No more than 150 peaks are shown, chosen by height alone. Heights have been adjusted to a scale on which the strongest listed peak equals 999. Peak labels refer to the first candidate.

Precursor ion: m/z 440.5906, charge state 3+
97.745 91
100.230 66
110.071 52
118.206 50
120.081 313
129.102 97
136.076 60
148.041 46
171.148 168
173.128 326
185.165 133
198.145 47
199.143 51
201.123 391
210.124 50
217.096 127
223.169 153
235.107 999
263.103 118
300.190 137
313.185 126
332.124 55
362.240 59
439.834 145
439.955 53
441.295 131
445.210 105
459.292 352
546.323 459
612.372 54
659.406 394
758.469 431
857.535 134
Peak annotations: 362.240 -> y3+ +SKK, 459.292 -> y4+ +P, 546.323 -> y5+ +S, 659.406 -> y6+ +I, 758.469 -> y7+ +V, 857.535 -> y8+ +V, 263.103 -> b2+ +DF, 129.102 -> y1-H2O+, 332.124 -> b3-H2O+, 445.210 -> b4-H2O+, 235.107 -> a2+, 171.148 -> VV-CO internal, 173.128 -> SL-CO internal, 199.143 -> VV internal, 201.123 -> SL internal, 300.190 -> SLV internal, 313.185 -> PSK internal, 120.081 -> F immonium
Suggested sequence: DFSLVVISPSKK (0.99)
Precursor error: +0.2 ppm
Intensity explained: 79%
Bonds covered: 7 of 11
Protein: Uncharacterized conserved protein, contains GH25 family domain (SAMN05444388_10521, A0A1M5NIJ6)
Protein's organism: Flavobacterium johnsoniae
Stretches of unproven order: D1-F2, S3-L4, S10-K12

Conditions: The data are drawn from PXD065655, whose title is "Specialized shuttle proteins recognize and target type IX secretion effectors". Origin (species): Flavobacterium johnsoniae. The proteins underwent trypsin digestion. Spectra from Q Exactive Plus. Fragments with a clear isotope pattern were recalculated as singly charged ions.